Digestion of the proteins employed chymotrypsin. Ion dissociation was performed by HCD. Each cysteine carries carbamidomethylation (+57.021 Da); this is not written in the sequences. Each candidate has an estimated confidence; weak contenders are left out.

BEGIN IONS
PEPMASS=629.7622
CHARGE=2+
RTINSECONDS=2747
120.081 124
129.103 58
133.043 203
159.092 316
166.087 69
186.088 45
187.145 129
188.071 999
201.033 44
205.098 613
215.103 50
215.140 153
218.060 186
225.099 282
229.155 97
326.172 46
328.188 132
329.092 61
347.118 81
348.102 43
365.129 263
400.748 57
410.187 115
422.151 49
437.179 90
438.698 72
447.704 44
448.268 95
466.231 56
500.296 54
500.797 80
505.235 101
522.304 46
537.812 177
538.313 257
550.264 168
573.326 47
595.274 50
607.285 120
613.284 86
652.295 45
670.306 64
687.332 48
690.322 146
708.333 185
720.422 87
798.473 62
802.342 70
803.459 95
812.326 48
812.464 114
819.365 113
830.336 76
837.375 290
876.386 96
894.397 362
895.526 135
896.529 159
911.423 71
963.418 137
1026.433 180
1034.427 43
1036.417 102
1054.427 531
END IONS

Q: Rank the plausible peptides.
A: SHPDLGTEGCW
Estimated confidence: very high

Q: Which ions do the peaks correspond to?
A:
* 133.043 = immonium C(cam)
* 159.092 = immonium W
* 205.098 = y1
* 218.060 = internal-GC
* 225.099 = b2
* 326.172 = internal-PDL
* 347.118 = y2-H2O
* 365.129 = y2
* 410.187 = b8-H2O^2+
* 422.151 = y3
* 437.179 = b4
* 438.698 = b9-H2O^2+
* 447.704 = b9^2+
* 550.264 = b5
* 607.285 = b6
* 613.284 = internal-PDLGTE
* 690.322 = b7-H2O
* 708.333 = b7
* 819.365 = b8-H2O
* 837.375 = b8
* 876.386 = b9-H2O
* 894.397 = b9
* 1026.433 = a10
* 1034.427 = y9
* 1036.417 = b10-H2O
* 1054.427 = b10

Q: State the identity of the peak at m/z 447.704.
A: The annotation at m/z 447.704 is b9^2+, which stands for the first 9 residues (SHPDLGTEG), charge 2+.

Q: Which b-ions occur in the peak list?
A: b2, b4, b5, b6, b7, b8, b9 and b10.